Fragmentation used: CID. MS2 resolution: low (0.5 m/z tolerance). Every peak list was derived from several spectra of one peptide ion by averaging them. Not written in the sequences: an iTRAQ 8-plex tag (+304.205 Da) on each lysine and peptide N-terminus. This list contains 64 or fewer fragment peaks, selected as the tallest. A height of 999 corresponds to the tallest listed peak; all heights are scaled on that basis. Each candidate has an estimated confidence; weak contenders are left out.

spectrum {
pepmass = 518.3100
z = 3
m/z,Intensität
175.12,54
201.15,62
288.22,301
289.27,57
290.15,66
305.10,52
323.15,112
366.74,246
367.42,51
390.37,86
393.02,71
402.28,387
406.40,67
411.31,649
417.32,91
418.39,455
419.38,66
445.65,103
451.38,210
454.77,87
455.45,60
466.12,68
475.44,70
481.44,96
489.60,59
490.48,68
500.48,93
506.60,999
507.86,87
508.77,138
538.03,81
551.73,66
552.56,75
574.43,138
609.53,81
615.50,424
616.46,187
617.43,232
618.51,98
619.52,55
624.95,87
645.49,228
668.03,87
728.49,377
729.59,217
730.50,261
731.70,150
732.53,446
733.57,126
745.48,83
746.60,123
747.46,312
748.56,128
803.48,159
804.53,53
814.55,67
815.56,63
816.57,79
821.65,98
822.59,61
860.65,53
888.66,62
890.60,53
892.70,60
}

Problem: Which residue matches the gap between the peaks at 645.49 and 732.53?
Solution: Taking the difference yields 87.04, in agreement with serine (S), residue mass 87.03.

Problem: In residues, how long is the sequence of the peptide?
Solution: 10 residues.

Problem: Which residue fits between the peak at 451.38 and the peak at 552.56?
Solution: They sit 101.18 apart, and that matches threonine (T) (residue mass 101.05).

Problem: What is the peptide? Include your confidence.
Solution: GLVASPDGTK 0.99

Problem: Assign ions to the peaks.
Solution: 451.38 -> y1, 552.56 -> y2, 609.53 -> y3, 821.65 -> y5, 411.31 -> y5^2, 454.77 -> y6^2, 490.48 -> y7^2, 475.44 -> b2, 574.43 -> b3, 645.49 -> b4, 732.53 -> b5, 366.74 -> b5^2, 481.44 -> y7-H2O^2, 406.40 -> b6-H2O^2, 733.57 -> b5+i, 822.59 -> y5+i

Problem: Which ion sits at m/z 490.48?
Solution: m/z 490.48, ion y7^2, the last 7 residues (ASPDGTK), charge 2+.

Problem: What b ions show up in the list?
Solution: b2, b3, b4 and b5.